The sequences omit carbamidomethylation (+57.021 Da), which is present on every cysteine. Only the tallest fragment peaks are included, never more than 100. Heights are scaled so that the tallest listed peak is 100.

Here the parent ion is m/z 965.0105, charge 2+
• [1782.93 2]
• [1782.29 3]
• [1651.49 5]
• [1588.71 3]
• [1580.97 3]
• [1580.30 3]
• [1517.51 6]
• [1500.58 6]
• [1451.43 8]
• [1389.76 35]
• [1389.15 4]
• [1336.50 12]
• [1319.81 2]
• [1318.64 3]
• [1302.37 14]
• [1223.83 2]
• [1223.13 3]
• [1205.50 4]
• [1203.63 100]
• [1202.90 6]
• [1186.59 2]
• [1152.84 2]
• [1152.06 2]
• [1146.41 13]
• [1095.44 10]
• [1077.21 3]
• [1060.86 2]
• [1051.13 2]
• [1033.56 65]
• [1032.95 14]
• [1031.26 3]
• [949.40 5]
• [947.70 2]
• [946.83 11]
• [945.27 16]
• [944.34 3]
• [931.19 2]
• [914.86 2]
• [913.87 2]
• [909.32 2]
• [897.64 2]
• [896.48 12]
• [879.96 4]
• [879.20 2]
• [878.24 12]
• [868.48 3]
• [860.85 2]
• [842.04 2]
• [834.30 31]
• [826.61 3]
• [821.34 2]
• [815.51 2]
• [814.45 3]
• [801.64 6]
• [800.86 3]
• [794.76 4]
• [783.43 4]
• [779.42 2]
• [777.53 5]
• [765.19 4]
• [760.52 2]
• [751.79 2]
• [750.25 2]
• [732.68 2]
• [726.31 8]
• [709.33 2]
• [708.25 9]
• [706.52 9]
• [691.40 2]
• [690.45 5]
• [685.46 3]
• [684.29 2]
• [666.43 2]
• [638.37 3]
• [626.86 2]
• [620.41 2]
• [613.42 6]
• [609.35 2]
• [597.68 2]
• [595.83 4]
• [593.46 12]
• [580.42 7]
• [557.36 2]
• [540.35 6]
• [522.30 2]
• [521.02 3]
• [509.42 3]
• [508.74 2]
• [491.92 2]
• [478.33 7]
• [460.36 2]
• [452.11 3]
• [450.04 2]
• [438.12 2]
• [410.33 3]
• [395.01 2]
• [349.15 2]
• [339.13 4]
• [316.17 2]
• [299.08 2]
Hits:
- IGIGAQSVGIAQGAIDEAMK (secure)
Mods: none; Formula: C82H141N23O28S; Monoisotopic mass: 1928.0037 Da; Precursor mass error: +1.4 ppm; Intensity explained: 68%; Backbone bonds with an ion: 13 of 19; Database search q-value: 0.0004; Source protein: Acyl-CoA dehydrogenase (acdA_1, A0A136WBL6); Protein positions: 244-263; Organism: Anaerotignum neopropionicum; Neutral mass: 1928.006 Da
Explained peaks: y3 349.15; y4 478.33; b6-H2O 522.30; b6 540.35; y12-H2O++ or y5 593.46; y6 706.52; b8-H2O 708.25; b8 726.31; b9 783.43; y8 834.30; a10 868.48; b10-H2O 878.24; b10-H2O isotope 879.20; y18++ 879.96; b10 896.48; b10 isotope 897.64; y9-H2O 944.34; y9-NH3 945.27; b11-H2O 949.40; y10 1033.56; b12 1095.44; y11 1146.41; y12-NH3 1186.59; y12 1203.63; b14-H2O 1205.50; y13 1302.37; b15-H2O 1318.64; b15 1336.50; y14 1389.76; b16 1451.43; y15-NH3 1500.58; y16 1588.71; b19 1782.93

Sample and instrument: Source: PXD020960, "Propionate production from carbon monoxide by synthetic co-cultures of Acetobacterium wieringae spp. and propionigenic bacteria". Species listed for the study: Acetobacterium wieringae and Anaerotignum neopropionicum DSM 3847. Experimental condition: strain: Acetobacterium wieringae strain JM + Anaerotignum neopropionicum DSM 3847; material: cell pellet; treatment: carbon monoxide with 20 mM acetate; medium: basal medium with 1 mM formate, 0.1 g/L yeast extract, 20 mM acetate, CO/N2/CO2 (50:30:20) headspace; time: day 15; extract: SDS lysate, in-gel trypsin digest; fraction: gel slice 1. The proteins had been digested by trypsin. Instrument = LTQ Orbitrap; fragmentation = CID. Fragment tolerance: 0.5 m/z.